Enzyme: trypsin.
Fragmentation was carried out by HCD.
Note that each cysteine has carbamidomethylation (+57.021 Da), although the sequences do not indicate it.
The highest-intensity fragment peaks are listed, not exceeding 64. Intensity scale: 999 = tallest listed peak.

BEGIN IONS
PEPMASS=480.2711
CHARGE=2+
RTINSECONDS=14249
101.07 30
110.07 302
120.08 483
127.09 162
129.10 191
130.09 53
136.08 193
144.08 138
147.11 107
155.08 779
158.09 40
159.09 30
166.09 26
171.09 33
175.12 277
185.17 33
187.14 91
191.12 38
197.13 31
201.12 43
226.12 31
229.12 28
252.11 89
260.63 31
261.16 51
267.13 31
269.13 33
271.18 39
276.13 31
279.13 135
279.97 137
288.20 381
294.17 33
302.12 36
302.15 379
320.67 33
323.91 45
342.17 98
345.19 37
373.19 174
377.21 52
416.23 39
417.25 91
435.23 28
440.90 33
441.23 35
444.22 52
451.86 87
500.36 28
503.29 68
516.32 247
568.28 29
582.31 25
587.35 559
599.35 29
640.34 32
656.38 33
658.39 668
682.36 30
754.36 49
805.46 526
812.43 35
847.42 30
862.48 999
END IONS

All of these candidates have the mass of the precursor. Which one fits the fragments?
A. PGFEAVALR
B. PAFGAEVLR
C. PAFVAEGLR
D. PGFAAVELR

PGFAAVELR, listed as D.

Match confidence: confident
Labelled peaks: 120.08 = immonium F; 127.09 = a2; 155.08 = b2; 158.09 = y1-NH3; 175.12 = y1; 201.12 = int. VE-CO; 229.12 = int. VE; 271.18 = y2-NH3; 276.13 = int. GFA; 288.20 = y2; 302.15 = b3; 345.19 = a4; 373.19 = b4; 416.23 = a5; 417.25 = y3; 444.22 = b5; 516.32 = y4; 587.35 = y5; 658.39 = y6; 805.46 = y7; 862.48 = y8